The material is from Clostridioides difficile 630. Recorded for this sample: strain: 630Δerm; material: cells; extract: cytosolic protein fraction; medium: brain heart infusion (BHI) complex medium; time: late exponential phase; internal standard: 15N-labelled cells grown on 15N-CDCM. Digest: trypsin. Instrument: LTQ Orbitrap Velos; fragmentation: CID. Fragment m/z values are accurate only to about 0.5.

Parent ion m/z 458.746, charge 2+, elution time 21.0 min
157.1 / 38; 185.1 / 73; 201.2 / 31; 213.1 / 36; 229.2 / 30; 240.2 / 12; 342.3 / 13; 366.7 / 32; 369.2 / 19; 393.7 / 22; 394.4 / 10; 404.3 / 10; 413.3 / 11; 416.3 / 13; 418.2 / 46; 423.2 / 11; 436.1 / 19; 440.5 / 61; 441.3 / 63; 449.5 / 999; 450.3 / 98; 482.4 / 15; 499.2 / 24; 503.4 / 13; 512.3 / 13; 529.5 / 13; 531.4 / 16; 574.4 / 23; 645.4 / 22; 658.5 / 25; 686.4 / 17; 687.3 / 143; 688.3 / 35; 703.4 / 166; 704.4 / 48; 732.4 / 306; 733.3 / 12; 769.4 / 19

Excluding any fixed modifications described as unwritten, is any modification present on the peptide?
No, nothing to report.

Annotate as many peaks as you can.
b2 = 185.1, y6(2+) = 366.7, y3 = 418.2, prec-18(2+) = 449.5, b5 = 499.2, y5 = 645.4, y6 = 732.4, y6 isotope = 733.3

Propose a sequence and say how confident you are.
AISNLNER (0.99)

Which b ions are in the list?
b2 and b5.

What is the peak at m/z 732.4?
Ion: y6. m/z: 732.4. Corresponds to the last 6 residues (SNLNER), charge 1+.

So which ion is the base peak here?
Assignment for m/z 449.5: prec-18(2+), i.e. the whole peptide after loss of water.